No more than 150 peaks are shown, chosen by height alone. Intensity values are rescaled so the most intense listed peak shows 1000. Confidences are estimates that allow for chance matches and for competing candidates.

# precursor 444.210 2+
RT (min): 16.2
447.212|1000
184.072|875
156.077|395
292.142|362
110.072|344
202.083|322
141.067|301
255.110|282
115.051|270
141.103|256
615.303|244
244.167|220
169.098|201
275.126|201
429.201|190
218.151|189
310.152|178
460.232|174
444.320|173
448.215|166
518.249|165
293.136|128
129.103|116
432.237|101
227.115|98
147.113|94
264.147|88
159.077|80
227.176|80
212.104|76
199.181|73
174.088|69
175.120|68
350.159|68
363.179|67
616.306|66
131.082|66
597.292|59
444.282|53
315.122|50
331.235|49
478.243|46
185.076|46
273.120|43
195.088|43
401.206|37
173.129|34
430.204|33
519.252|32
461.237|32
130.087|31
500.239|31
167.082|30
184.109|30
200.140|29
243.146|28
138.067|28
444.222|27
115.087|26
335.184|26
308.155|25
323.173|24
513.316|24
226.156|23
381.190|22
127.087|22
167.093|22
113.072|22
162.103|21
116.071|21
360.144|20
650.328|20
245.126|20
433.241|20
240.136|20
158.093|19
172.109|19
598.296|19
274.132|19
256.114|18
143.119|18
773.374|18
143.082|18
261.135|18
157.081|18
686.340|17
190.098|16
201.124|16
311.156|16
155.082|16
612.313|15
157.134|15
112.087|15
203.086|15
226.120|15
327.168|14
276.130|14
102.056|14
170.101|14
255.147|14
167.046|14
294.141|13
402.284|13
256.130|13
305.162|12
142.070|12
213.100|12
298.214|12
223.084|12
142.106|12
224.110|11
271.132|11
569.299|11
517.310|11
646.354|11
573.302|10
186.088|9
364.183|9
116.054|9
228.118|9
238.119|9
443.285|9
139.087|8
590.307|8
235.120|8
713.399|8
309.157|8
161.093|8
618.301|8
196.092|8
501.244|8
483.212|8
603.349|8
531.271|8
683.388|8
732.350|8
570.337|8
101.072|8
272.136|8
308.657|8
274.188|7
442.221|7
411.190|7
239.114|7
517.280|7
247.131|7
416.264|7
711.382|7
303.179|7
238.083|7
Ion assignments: 156.077 -> y1; 293.136 -> y2; 350.159 -> y3; 447.212 -> y4; 224.110 -> y4^2; 518.249 -> y5; 615.303 -> y6; 308.155 -> y6^2; 686.340 -> y7; 773.374 -> y8; 115.051 -> b1; 202.083 -> b2; 273.120 -> b3; 732.350 -> b8; 138.067 -> y1-H2O; 275.126 -> y2-H2O; 429.201 -> y4-H2O; 184.072 -> b2-H2O; 255.110 -> b3-H2O; 174.088 -> a2; 245.126 -> a3; 127.087 -> int(PG-CO); 131.082 -> int(SA-CO); 141.067 -> int(SA-H2O); 141.103 -> int(AP-CO); 155.082 -> int(PG); 159.077 -> int(SA); 167.093 -> int(GH-CO); 169.098 -> int(AP); 195.088 -> int(GH); 226.120 -> int(APG); 238.119 -> int(SAP-H2O); 240.136 -> int(APA); 256.130 -> int(SAP); 292.142 -> int(PGH); 323.173 -> int(PAPG); 327.168 -> int(SAPA); 363.179 -> int(APGH); 460.232 -> int(PAPGH); 110.072 -> immonium H; 116.054 -> b1 M+1; 142.070 -> int(SA-H2O) M+1; 142.106 -> int(AP-CO) M+1; 157.081 -> y1 M+1; 170.101 -> int(AP) M+1; 185.076 -> b2-H2O M+1; 196.092 -> int(GH) M+1; 203.086 -> b2 M+1; 256.114 -> b3-H2O M+1; 276.130 -> y2-H2O M+1; 294.141 -> y2 M+1; 308.657 -> y6^2 M+1; 364.183 -> int(APGH) M+1; 430.204 -> y4-H2O M+1; 448.215 -> y4 M+1; 461.237 -> int(PAPGH) M+1; 519.252 -> y5 M+1; 616.306 -> y6 M+1
First choice: [Carbamyl]-ASAPAPGHH [0.99]
PTMs: carbamylation on the N-terminus | Elemental formula: C37H54N14O12 | Theoretical neutral mass: 886.4046 Da | Intensity explained: 70% | Protein: ATP synthase F(0) complex subunit j, mitochondrial (ATP5MJ, P56378) | Location: 50-58 | Protein's organism: Homo sapiens

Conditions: Species of origin: Homo sapiens. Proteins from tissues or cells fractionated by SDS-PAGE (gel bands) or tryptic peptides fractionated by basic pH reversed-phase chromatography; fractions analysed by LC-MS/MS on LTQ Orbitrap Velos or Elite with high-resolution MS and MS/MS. Recorded for this sample: clinical group: histologically normal; time: adult; material: monocytes; extract: basic reversed-phase peptide fractionation; method: basic reversed-phase fractionation, LTQ Orbitrap Velos; fraction: 04. Dissociation method: HCD.